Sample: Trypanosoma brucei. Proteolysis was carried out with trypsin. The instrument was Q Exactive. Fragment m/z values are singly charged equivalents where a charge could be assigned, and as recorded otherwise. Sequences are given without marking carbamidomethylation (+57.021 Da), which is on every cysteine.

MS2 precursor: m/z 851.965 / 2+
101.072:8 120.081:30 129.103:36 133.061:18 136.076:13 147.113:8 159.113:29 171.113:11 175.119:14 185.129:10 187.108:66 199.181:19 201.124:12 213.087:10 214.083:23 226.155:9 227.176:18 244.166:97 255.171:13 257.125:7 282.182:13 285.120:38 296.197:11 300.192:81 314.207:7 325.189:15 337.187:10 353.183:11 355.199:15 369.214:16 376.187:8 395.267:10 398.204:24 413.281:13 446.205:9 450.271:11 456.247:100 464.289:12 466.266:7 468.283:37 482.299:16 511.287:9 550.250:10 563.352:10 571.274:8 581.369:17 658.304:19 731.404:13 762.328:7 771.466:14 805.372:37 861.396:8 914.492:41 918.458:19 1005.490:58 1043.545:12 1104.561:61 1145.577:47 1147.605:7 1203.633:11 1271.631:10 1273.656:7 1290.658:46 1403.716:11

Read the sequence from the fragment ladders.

At charge 2+, a precursor m/z of 851.965 gives a neutral mass of 1701.915 Da.

y series, reading in from the C-terminus, initial value water plus a proton (19.018):
y1 147.113: +128.095 = K
y2 244.166: +97.053 = P
y4 456.247: +212.081 = possibly D + P (order not shown)
y5 571.274: +115.027 = D
y6 658.304: +87.030 = S
y7 805.372: +147.068 = F
y8 918.458: +113.086 = L/I
y9 1005.490: +87.032 = S
y10 1104.561: +99.071 = V
y11 1203.633: +99.072 = V
y12 1290.658: +87.025 = S
The whole peptide (MH+) lies 412.26 above the last y ion, matching residues left unassigned

b series, reading in from the N-terminus, initial value a proton (1.007):
b2 187.108: +186.101 = possibly S + V (order not shown)
b3 300.192: +113.084 = L/I
b4 413.281: +113.089 = L/I

Sequence with mass gaps: <186.101>LLSVVSLFSD<212.081>PK. Read L as L or I.

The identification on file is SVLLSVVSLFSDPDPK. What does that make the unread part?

186.101: SV, 186.100 by calculation
212.081: PD, 212.080 by calculation
The peptide's calculated mass is 1701.919 Da.

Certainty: very strong
Peak annotations: 120.081 imm. F, 129.103 y1-H2O, 147.113 y1, 159.113 a2, 187.108 b2, 199.181 int LL-CO, 201.124 int LS, 213.087 int DP, 226.155 y2-H2O, 227.176 int LL, 244.166 y2, 282.182 b3-H2O, 296.197 int LLS-H2O, 300.192 b3, 314.207 int LLS, 395.267 b4-H2O, 413.281 b4, 456.247 y4, 482.299 b5-H2O, 571.274 y5, 581.369 b6-H2O, 658.304 y6, 805.372 y7, 918.458 y8, 1005.490 y9, 1104.561 y10, 1203.633 y11, 1290.658 y12